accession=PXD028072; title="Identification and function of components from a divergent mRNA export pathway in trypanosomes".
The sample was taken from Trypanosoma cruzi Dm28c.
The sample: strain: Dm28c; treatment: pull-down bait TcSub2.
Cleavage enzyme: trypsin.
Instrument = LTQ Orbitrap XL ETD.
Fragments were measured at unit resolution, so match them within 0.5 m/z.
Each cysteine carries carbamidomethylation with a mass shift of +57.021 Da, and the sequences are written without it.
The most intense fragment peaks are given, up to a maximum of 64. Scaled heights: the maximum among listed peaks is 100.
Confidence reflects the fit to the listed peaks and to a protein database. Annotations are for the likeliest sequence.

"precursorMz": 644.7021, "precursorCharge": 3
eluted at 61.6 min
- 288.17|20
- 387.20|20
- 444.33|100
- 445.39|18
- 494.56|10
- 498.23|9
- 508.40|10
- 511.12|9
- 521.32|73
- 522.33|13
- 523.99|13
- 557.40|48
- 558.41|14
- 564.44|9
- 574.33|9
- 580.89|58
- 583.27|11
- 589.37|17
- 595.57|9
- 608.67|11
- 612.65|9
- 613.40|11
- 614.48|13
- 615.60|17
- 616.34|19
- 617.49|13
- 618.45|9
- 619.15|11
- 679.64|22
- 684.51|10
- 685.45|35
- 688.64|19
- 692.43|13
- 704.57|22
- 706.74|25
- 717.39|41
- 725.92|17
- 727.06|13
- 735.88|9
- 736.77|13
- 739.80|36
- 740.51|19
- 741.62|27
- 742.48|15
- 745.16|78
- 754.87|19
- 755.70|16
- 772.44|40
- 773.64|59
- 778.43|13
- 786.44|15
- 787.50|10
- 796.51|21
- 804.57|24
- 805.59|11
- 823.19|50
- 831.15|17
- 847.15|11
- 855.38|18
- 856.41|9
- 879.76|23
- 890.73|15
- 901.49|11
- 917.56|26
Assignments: 288.17 is y2 | 387.20 is y3 | 444.33 is y4 | 445.39 is y4 iso1 | 508.40 is y9++ | 521.32 is b5 | 522.33 is b5 iso1 | 557.40 is y5 | 558.41 is y5 iso1 | 580.89 is b11++ | 685.45 is y6 | 688.64 is b13++ | 717.39 is b7 | 745.16 is b14++ | 772.44 is y7 | 773.64 is b15++ | 786.44 is b8-H2O | 787.50 is b8-H2O iso1 | 804.57 is b8 or y15++ | 823.19 is b16++ | 879.76 is b17++ | 901.49 is y8 | 917.56 is b9
Top hit: LPNPVPVSLNESQLGVLR
Est. probability: 0.99
Formula: C86H146N24O26 | Cleavages seen: 11 of 17 | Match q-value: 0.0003 | Protein's organism: Trypanosoma cruzi | Measured neutral mass: 1931.084 Da